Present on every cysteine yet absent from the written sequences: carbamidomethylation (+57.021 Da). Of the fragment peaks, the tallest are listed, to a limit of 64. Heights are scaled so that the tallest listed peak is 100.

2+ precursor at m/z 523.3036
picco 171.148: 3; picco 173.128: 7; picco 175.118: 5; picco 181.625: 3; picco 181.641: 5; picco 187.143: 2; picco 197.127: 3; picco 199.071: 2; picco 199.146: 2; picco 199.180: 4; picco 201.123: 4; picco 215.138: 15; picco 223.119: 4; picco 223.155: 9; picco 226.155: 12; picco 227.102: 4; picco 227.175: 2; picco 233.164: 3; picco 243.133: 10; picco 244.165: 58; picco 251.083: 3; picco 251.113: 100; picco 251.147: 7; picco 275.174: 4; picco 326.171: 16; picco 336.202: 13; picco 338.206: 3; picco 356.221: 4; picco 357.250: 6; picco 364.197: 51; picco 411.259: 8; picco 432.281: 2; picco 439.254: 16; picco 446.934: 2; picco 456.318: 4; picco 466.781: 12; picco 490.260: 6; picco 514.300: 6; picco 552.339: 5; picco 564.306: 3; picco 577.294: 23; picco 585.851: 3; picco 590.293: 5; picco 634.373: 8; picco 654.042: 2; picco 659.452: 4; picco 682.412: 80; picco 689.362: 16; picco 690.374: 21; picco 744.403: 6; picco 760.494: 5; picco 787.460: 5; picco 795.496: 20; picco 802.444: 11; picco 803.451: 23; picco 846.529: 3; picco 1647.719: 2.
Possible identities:
1. [+42.0106]-AHIPEVLPK, 99%
Formula: C49H80N12O13 | Calculated monoisotopic mass: 1044.5968 Da | Matched intensity: 65% | Bonds covered: 6 of 8 | Species: Saccharomyces cerevisiae | Precursor neutral mass: 1044.593 Da
Fragment matches:
244.165,y2
357.250,y3
456.318,y4
682.412,y6
795.496,y7
466.781,y8^2
251.113,b2
364.197,b3
590.293,b5
689.362,b6
802.444,b7
226.155,y2-H2O
223.119,a2
336.202,a3
514.300,prec-H2O^2
227.102,PE internal
326.171,PEV internal
439.254,IPEV internal
Looks chimeric with: EILLSSIDR/2 at m/z 523.30, with y1 175.118, b2 243.133, b3 356.221, y4 490.260, y5 577.294, y6 690.374

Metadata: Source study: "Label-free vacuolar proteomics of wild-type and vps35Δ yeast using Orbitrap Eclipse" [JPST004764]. organism=Saccharomyces cerevisiae. The digestion used trypsin. Setup: Orbitrap Eclipse, HCD.